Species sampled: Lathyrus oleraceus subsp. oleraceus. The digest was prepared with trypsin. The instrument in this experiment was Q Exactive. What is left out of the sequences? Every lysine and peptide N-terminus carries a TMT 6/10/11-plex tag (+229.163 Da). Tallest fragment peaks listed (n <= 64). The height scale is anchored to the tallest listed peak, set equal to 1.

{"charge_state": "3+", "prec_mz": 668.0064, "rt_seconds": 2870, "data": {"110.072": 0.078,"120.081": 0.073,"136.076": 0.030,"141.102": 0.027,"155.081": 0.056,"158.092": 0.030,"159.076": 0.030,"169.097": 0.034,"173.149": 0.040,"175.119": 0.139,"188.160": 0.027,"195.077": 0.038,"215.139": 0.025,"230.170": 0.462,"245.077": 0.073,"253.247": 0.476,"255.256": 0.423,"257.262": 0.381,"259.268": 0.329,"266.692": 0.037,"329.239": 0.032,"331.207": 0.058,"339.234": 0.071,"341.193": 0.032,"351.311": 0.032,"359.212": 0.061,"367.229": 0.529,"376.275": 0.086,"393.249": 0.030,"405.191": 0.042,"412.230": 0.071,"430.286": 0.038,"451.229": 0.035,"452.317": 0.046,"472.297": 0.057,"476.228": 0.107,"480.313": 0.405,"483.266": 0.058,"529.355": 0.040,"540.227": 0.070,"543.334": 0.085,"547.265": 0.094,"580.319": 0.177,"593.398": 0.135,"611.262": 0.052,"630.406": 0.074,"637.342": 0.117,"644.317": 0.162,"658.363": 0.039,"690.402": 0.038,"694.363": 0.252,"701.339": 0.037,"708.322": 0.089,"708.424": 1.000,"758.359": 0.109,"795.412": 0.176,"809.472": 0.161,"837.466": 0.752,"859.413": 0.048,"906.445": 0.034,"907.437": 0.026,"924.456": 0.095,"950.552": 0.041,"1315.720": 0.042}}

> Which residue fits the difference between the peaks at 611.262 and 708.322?
That is a gap of 97.060, so it matches proline (P) (residue mass 97.053).

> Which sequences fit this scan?
HILDEIETGGPAAM(+15.99)M(+15.99)R
ID confidence: 0.99

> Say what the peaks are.
mz,ion
708.424,b4
837.466,b5
367.229,b1
230.170,tag ion
480.313,b2
644.317,y6-CH4SO
809.472,a5
175.119,y1
593.398,b3
758.359,y8-CH4SO
476.228,y4-CH4SO
547.265,y5-CH4SO
708.322,y6
110.072,immonium H
245.077,internal-DE
339.234,a1
540.227,y4
155.081,internal-GP
611.262,y5
859.413,y9-CH4SO
452.317,a2
405.191,y3-CH4SO
950.552,b6
701.339,y7-CH4SO
169.097,internal-PA
158.092,y1-NH3
159.076,internal-TG
141.102,internal-PA-CO

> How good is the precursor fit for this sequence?
The calculated m/z equals 668.0027; accordingly, the error equals +5.6 ppm.

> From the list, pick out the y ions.
y1, y4, y5 and y6.

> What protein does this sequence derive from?
STI1/HOP DP domain-containing protein (KIW84_056463, A0A9D4X3A9, Pisum sativum), residues 165 to 180.